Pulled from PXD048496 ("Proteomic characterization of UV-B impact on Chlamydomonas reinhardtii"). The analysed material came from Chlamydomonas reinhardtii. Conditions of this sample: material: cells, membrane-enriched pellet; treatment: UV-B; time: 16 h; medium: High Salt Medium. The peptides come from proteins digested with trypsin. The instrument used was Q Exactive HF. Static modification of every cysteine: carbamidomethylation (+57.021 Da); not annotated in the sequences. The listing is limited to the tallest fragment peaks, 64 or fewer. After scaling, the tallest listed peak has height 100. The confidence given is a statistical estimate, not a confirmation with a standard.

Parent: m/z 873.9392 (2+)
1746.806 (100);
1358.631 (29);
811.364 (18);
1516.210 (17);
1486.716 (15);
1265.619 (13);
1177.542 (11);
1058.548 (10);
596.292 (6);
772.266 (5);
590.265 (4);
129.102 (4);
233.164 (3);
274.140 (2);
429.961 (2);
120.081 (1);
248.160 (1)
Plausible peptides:
  FIKDDYLQQNSFTK [probable]
Mods: none | Precursor mass error: +0.8 ppm | From protein: H(+)-transporting two-sector ATPase (CHLRE_10g461050v5, A8I164) | Residues: 508-521 | Precursor neutral mass: 1745.864 Da
Annotation: 120.081 [Imm-F], 129.102 [y1-H2O], 233.164 [a2], 248.160 [y2], 596.292 [y5], 1265.619 [b10], 1358.631 [y11], 1486.716 [y12]